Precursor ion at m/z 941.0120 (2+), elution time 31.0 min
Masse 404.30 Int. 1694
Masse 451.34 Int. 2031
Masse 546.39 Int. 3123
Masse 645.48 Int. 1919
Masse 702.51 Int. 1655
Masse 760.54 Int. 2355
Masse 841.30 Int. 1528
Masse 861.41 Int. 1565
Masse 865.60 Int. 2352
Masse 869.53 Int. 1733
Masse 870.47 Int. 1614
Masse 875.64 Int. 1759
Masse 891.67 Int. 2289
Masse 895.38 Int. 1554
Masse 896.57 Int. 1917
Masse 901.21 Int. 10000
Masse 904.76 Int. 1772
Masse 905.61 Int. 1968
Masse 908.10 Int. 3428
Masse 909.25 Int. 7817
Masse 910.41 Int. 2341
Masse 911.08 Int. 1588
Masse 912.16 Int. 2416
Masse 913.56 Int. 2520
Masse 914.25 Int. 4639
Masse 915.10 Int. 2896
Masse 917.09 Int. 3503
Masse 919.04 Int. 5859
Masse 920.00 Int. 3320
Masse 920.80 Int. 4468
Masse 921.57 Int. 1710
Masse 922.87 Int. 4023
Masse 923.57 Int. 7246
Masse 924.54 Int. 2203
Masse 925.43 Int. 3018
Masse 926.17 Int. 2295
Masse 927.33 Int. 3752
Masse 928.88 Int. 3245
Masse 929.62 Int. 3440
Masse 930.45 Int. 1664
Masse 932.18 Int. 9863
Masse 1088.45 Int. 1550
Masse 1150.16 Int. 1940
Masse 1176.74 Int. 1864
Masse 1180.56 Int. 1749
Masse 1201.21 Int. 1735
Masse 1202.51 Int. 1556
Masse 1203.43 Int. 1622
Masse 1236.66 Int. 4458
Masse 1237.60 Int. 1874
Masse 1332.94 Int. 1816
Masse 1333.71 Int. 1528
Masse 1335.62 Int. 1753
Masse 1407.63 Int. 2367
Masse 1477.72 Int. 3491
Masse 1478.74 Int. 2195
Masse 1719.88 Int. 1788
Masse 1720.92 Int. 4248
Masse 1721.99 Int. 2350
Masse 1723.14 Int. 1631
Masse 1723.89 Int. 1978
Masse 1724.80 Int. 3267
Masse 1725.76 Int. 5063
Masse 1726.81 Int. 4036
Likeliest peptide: (tmtpro)-VAAVGPYIQSSTMPR - 0.99
Modifications: a TMTpro tag on the N-terminus; Formula: C77[13C]7H138N20[15N]2O24S; Monoisotopic mass: 1880.0151 Da; Precursor error: -3.0 ppm; Share of listed intensity explained: 17%; Neutral mass: 1880.009 Da; Residues whose order the peaks leave open: P6-R15
Identified fragments:
404.30 → b1
451.34 → y8-H2O²⁺
546.39 → b3
645.48 → b4
702.51 → b5
932.18 → precursor-H2O²⁺
1236.66 → y11
1237.60 → y11+i
1335.62 → y12
1477.72 → y14

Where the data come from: The biological source of the sample is Homo sapiens. The sample: strain: HEK293T; material: cultured cells; extract: AHA-labelled newly synthesized proteins, streptavidin enrichment. Proteolysis was carried out with trypsin. The instrument was Orbitrap Fusion Lumos, and the fragmentation method was CID. Fragment m/z values are accurate only to about 0.5.